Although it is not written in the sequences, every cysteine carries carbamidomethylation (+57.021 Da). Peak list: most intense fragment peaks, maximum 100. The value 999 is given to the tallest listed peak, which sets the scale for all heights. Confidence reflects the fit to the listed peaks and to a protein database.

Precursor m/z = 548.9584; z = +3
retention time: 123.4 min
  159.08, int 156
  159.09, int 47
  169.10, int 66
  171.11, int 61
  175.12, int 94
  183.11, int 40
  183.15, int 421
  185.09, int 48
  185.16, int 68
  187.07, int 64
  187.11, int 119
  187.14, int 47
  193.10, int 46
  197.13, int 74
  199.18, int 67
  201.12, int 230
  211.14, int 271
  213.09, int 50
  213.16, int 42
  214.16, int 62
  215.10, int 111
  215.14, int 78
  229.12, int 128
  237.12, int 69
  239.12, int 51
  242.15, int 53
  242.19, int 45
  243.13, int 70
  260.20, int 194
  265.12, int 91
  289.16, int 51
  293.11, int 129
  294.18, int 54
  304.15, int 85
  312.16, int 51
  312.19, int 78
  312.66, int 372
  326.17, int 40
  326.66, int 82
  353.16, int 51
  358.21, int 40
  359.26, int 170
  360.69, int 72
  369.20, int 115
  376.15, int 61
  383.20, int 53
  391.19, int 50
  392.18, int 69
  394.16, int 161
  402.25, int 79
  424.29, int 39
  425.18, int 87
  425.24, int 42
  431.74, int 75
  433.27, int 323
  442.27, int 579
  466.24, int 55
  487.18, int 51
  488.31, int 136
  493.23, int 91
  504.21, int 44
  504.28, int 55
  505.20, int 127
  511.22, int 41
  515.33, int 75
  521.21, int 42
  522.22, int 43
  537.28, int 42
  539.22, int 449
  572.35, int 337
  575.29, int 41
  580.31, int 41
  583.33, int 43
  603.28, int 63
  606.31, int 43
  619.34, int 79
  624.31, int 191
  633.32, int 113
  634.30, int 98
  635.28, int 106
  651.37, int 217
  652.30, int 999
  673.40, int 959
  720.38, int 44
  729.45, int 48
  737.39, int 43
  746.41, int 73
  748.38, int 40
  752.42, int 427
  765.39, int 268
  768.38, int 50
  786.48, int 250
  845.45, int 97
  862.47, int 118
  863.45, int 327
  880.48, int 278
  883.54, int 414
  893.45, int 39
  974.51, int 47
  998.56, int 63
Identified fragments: {"b6": 652.30, "b5": 539.22, "y6": 752.42, "y7-NH3": 863.45, "y7": 880.48, "b7": 765.39, "y5": 651.37, "y2": 260.20, "a6": 624.31, "y3": 359.26, "internal TYE": 394.16, "a2": 159.08, "y4": 488.31, "y7-H2O": 862.47, "b6-NH3": 635.28, "internal TYEV": 493.23, "b4": 425.18, "b6²⁺": 326.66, "y7-H2O²⁺": 431.74, "internal YEV": 392.18, "b2": 187.07, "internal TYE-H2O": 376.15, "internal THNL": 466.24, "b7²⁺": 383.20, "internal THN": 353.16, "y2-H2O": 242.19, "internal QTYE": 522.22, "a7": 737.39, "b5-H2O": 521.21, "a5": 511.22, "b8": 893.45}
What it could be: {"DATHNLLQTYEVLK": "99%"}
Calculated mass: 1643.8519 Da
Mass error: +0.9 ppm
Matched intensity: 39%
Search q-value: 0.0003
Protein's organism: Aquifex aeolicus
Precursor neutral mass: 1643.853 Da

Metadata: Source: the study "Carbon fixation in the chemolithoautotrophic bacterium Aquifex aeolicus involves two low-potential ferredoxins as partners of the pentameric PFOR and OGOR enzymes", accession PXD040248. The sample comes from Aquifex aeolicus. Cells lysed, total soluble and membrane proteins solubilised in 5% SDS, trypsin digested on S-Trap micro columns; nano-LC C18 (EASY-spray) on Q Exactive Plus, top-10 data-dependent acquisition, Proteome Discoverer/Sequest search. Sample conditions: strain: VF5; material: cells; medium: SME mineral medium with thiosulfate under H2/CO2; time: late exponential phase; extract: total protein extract (5% SDS), S-Trap digestion. The peptides result from digestion with trypsin. Fragmentation used: HCD.